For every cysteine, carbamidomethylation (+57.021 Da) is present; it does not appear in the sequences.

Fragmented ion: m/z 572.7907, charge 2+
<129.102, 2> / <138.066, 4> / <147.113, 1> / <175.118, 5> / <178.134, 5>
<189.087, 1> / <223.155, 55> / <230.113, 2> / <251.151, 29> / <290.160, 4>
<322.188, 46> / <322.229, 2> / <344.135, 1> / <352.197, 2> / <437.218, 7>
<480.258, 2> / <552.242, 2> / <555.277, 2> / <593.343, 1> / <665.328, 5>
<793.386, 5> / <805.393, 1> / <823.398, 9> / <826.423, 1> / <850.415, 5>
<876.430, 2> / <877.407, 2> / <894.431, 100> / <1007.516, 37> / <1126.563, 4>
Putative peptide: HITQIDDFR
Confidence: 0.99
PTMs: none; Calculated mass: 1143.5673 Da; Share of listed intensity explained: 91%; Backbone bonds with an ion: 8 of 8; Measured neutral mass: 1143.567 Da; Order taken from the database: none
Peak assignments:
mz,ion
175.118,y1 +R
322.188,y2 +F
437.218,y3 +D
552.242,y4 +D
665.328,y5 +I
793.386,y6 +Q
894.431,y7 +T
1007.516,y8 +I
251.151,b2 +HI
352.197,b3 +T
480.258,b4 +Q
593.343,b5 +I
823.398,b7 +DD
876.430,y7-H2O
877.407,y7-NH3
805.393,b7-H2O
223.155,a2
230.113,int TQ

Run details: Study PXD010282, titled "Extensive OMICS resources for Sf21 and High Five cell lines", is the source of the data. Species listed for the study: Spodoptera frugiperda and Trichoplusia ni. Conditions of this sample: strain: High Five; material: cells; extract: tryptic peptides, high pH reversed-phase prefractionated; method: MaxQuant Andromeda peak list, HCD FTMS. Peptides were produced with trypsin as the protease. The peak lists were processed by MaxQuant, which moves fragments of known charge to their 1+ m/z.